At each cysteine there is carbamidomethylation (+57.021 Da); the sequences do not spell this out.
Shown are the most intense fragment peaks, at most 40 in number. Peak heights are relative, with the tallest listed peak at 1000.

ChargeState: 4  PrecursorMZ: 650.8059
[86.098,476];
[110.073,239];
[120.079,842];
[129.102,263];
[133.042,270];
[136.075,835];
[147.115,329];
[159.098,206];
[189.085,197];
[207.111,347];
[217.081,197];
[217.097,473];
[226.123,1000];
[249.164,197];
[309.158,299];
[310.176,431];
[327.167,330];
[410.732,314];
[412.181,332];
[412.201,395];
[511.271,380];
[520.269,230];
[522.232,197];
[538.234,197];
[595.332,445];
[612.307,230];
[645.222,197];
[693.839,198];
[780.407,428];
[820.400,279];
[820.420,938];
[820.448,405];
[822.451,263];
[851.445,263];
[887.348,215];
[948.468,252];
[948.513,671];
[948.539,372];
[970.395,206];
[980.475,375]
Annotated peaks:
86.10 → immonium L/I
120.08 → immonium F
136.08 → immonium Y
147.12 → y1
189.09 → a2
217.08 → b2
310.18 → y2
410.73 → y6^2
412.20 → internal PQW
511.27 → internal PQWV
595.33 → y4
693.84 → y11^2
820.45 → y6
887.35 → b8
970.40 → b9-H2O
980.48 → y7
Matches:
1. TDSEDNPQTLLFSATCPQWVYK (90%)
Modifications: only the fixed ones; Theoretical neutral mass: 2599.1901 Da; Precursor mass error: +1.7 ppm; Bond coverage: 8 of 21; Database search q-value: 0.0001; Protein's organism: Homo sapiens; Neutral mass: 2599.194 Da; Order not fixed by the main ion series: T1-D2, S3-Q8, T9-L11, F12-T15, P17-Q18, W19-V20

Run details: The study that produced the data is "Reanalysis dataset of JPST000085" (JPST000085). Derived from Homo sapiens. The enzyme used for digestion was trypsin. Data were collected on TripleTOF 5600.